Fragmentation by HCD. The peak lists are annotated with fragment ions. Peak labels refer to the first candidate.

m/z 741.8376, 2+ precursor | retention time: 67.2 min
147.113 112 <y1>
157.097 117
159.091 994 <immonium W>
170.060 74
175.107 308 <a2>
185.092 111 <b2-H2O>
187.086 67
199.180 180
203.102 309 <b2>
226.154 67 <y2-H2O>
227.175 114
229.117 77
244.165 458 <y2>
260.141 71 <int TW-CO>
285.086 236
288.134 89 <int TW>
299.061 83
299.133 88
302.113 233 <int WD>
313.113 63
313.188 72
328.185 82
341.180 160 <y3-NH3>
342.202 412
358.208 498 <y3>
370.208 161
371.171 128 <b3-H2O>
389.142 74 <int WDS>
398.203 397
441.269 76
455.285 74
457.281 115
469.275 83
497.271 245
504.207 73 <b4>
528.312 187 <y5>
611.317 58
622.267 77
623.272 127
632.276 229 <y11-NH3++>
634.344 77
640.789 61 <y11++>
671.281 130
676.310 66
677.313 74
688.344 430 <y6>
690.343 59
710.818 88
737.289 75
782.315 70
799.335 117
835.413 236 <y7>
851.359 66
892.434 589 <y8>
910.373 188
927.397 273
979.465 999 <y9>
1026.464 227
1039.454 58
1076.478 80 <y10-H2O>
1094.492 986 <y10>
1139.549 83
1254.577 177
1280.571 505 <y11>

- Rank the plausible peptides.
  TTWDSGFC[+57.0215]AVNPK (confidence 99%)